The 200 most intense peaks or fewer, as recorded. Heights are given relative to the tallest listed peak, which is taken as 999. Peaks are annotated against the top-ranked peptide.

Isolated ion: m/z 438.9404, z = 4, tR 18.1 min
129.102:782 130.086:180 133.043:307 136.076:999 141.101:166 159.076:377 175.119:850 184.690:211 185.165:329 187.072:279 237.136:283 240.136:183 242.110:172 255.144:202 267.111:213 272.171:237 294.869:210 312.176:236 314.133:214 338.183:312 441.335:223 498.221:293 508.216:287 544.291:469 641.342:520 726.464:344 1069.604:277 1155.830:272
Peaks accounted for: 175.119 is y1 +R, 338.183 is y2 +Y, 498.221 is y3 +C(cam), 267.111 is b2 +HE, 508.216 is b5-H2O, 133.043 is imm. C(cam), 136.076 is imm. Y
Putative IDs:
- HESATHYVDAGSC(cam)YR	90%
Mods: carbamidomethylation on C13
Formula: C73H105N23O26S
Share of listed intensity explained: 35%
Taxon: Elysia crispata
Observed mass: 1751.732 Da
Residues the ladder does not order: H1-E2, S3-S12

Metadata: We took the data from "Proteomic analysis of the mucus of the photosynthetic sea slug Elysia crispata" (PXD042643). Sample organism: Elysia crispata. The study characterises the protein composition of mucus secreted by the photosynthetic sea slug Elysia crispata. Mucus was collected from laboratory-reared adults as three pooled samples (seven animals each) to assess sampling reproducibility and annotate mucus protein functions. Enzyme used for proteolysis: trypsin. Peptides were fragmented with HCD and the spectra were recorded on Q Exactive.